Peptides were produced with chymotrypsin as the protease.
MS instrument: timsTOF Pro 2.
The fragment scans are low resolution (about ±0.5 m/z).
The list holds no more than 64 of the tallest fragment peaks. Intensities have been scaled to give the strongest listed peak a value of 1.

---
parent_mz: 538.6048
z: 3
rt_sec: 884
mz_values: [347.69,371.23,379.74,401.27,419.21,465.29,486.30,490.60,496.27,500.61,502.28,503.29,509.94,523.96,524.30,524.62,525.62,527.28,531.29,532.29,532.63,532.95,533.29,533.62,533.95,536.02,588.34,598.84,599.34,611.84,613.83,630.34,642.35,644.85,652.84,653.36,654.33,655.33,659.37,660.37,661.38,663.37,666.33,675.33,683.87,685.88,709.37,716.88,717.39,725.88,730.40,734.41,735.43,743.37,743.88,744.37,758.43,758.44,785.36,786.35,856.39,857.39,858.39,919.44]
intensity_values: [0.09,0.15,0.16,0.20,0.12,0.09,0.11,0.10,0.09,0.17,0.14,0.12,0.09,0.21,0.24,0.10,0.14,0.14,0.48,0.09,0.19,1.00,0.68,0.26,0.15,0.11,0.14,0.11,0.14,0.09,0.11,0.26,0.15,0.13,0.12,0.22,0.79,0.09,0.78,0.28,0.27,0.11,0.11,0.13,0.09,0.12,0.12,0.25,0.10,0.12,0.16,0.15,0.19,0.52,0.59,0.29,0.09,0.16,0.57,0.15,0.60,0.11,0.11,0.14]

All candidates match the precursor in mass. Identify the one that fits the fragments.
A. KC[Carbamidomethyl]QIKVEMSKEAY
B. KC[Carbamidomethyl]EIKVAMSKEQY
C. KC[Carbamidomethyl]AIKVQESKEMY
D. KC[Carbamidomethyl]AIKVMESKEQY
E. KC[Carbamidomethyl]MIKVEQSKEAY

The answer is B.

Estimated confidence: 99%
Peak assignments: {"b6++": 379.74, "b9++": 524.30, "b4+": 531.29, "b4+ iso1": 532.29, "p-H2O+++": 532.95, "b10++": 588.34, "y10++": 598.84, "b5-NH3+": 642.35, "b11++": 652.84, "y5+": 654.33, "y5+ iso1": 655.33, "b5+": 659.37, "b5+ iso1": 660.37, "y11++": 663.37, "b12++": 716.88, "y12++": 743.37, "b6+": 758.44, "y6+": 785.36, "y6+ iso1": 786.35, "y7+": 856.39, "y7+ iso1": 857.39}